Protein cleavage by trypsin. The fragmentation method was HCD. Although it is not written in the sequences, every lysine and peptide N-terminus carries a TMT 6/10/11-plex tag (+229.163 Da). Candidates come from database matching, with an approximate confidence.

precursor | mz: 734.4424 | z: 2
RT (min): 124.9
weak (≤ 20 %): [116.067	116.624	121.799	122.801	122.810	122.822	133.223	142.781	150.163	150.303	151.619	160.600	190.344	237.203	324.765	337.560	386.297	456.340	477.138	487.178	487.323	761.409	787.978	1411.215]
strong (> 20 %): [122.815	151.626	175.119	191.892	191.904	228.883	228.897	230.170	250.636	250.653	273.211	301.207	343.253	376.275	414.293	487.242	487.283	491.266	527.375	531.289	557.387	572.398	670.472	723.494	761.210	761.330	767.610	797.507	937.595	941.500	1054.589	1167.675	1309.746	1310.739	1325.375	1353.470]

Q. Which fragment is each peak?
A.
y1 +R 175.119
y4 +NLE 531.289
y8 941.500
y9 +L 1054.589
y10 +I 1167.675
b1 +A 301.207
b2 +I 414.293
b3 +L 527.375
b5 +PV 723.494
b7 +VD 937.595
a1 273.211
a2 386.297
intact tag 230.170

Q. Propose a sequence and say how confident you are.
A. AILPVVDNLER
Probability correct: 0.99
Another precursor seems to contribute: LLTLPQPVK, 2+, precursor 733.99. Ions: y1 376.275, b2 456.340, b3 557.387, y3 572.398, b4 670.472, y5 797.507